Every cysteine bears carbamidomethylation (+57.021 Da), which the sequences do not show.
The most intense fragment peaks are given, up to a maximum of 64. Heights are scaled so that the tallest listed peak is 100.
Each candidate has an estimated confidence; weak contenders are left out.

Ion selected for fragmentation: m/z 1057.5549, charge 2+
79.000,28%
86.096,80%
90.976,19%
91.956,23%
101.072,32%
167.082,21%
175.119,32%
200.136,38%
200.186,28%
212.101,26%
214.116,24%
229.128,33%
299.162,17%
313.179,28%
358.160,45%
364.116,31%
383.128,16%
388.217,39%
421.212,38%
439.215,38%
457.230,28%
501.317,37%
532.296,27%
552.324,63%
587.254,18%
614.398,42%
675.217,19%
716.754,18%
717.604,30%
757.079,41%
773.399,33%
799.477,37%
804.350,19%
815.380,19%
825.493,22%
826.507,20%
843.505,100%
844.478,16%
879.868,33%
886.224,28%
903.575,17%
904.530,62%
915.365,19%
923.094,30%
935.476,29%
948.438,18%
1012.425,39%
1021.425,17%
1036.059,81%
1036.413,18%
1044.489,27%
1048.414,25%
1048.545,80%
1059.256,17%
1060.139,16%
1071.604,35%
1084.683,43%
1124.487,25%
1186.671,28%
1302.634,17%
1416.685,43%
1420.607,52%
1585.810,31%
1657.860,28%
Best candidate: AIQTLK[+43.0058]DDDIDTQLINVR [30%]
Ion assignments:
- y1, 175.119
- y4, 501.317
- y5, 614.398
- y7, 843.505
- y9, 1071.604
- y12, 1416.685
- y7-H2O, 825.493
- precursor-H2O++, 1048.545
- imm. L/I, 86.096
- imm. Q, 101.072

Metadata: The sample material stems from Haloferax mediterranei ATCC 33500. Experimental condition: strain: R-4 (ATCC 33500); material: membrane fraction (detergent micelles); genotype: wild type; treatment: anaerobic with 50 mM nitrate (denitrifying); time: 6 days anaerobic incubation; medium: 20% salt water with 0.5% yeast extract; extract: Triton X-100 solubilised membrane proteins; method: reversed-phase peptide LC, positive ESI QTOF, Auto MS/MS. Proteins were subjected to digestion with trypsin. The spectra were recorded with CID fragmentation.